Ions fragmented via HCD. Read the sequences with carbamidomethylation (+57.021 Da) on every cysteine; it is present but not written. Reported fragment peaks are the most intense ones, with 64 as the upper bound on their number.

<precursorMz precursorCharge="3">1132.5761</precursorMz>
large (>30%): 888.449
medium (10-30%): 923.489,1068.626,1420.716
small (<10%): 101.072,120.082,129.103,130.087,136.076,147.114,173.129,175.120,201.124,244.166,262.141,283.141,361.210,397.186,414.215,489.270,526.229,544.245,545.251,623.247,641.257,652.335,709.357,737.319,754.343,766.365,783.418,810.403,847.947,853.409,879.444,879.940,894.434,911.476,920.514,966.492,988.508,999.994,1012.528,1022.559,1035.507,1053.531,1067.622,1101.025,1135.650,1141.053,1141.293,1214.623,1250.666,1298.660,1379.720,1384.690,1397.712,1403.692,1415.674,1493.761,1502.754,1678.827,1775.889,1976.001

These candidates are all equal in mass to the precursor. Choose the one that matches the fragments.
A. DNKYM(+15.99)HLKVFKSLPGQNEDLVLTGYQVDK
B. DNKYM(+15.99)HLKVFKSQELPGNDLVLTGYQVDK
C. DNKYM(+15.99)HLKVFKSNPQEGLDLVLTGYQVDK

DNKYM(+15.99)HLKVFKSLPGQNEDLVLTGYQVDK, choice A. The number of matched b and y ions is 18 for A, 14 for B and 14 for C.

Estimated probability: 0.90
Fragment assignments: y_1 +K at 147.114; y_2 +D at 262.141; y_3 +V at 361.210; y_4 +Q at 489.270; y_5 +Y at 652.335; y_6 +G at 709.357; y_7 +T at 810.403; y_8 +L at 923.489; y_9 +V at 1022.559; y_10 +L at 1135.650; y_11 +D at 1250.666; y_12 +E at 1379.720; y_13 +N at 1493.761; y_15 +GQ at 1678.827; y_16 +P at 1775.889; y_16 2+ at 888.449; y_18 +SL at 1976.001; y_18 2+ at 988.508; y_1-H2O at 129.103; y_1-NH3 at 130.087; y_16-NH3 2+ at 879.940; int. SL-CO at 173.129; int. SL at 201.124; int. PGQ at 283.141; int. PGQN at 397.186; int. PGQNE at 526.229; int. PGQNED at 641.257; imm. Q at 101.072; imm. F at 120.082; imm. Y at 136.076